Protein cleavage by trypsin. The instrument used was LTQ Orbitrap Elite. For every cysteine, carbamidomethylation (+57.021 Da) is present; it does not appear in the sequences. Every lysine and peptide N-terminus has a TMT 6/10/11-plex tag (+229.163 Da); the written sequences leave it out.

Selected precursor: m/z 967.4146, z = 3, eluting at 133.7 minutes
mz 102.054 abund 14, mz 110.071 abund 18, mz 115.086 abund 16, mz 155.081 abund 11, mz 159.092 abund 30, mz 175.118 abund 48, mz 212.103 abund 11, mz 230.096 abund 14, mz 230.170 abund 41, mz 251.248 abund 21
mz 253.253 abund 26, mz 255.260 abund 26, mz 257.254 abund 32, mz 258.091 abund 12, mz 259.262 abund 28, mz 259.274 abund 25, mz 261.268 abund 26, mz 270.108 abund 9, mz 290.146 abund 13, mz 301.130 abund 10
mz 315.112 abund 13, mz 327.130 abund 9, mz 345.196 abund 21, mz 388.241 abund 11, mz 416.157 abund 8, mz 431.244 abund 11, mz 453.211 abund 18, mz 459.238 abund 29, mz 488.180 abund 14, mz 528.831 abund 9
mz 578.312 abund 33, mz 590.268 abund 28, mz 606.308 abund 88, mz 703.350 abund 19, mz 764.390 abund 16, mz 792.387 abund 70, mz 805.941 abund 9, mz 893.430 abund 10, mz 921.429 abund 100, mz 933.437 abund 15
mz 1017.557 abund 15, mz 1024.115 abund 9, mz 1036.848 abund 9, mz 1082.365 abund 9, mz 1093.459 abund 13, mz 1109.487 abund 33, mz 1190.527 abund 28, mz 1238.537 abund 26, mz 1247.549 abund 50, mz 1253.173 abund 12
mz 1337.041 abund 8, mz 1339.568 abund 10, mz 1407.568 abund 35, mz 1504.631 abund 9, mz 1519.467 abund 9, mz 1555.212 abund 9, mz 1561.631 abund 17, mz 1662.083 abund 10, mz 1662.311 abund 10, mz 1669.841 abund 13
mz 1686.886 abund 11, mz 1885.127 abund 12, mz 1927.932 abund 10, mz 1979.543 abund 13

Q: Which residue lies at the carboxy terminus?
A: That is arginine (R).

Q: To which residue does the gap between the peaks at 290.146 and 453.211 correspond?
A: Peak-to-peak difference 163.065; matches tyrosine (Y), residue mass 163.063.

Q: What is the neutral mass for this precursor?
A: 2899.222 Da, calculated as (m/z − 1.00728) × 3.

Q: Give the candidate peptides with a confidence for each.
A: DNFWEMGETGPCGPCTEIHYDR
Match probability: 99%
Other possibilities: none

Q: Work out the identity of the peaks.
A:
y1 175.118
y2 290.146
y3 453.211
y4 590.268
y5 703.350
y7 933.437
y8 1093.459
y9 1190.527
y10 1247.549
y11 1407.568
y12 1504.631
y13 1561.631
b1 345.196
b2 459.238
b3 606.308
b4 792.387
b5 921.429
b7 1109.487
b8 1238.537
b9 1339.568
a2 431.244
a3 578.312
a4 764.390
a5 893.430
int. GP 155.081
int. PC-CO 230.096
int. PC 258.091
int. HY 301.130
int. GPC 315.112
int. HYD 416.157
int. PCTE 488.180
immonium E 102.054
immonium H 110.071
immonium W 159.092
whole tag 230.170

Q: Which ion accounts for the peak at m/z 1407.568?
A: m/z 1407.568 is y11: the last 11 residues (CGPCTEIHYDR), charge 1+.

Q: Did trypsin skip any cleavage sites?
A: No, none.

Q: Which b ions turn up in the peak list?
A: b1, b2, b3, b4, b5, b7, b8 and b9.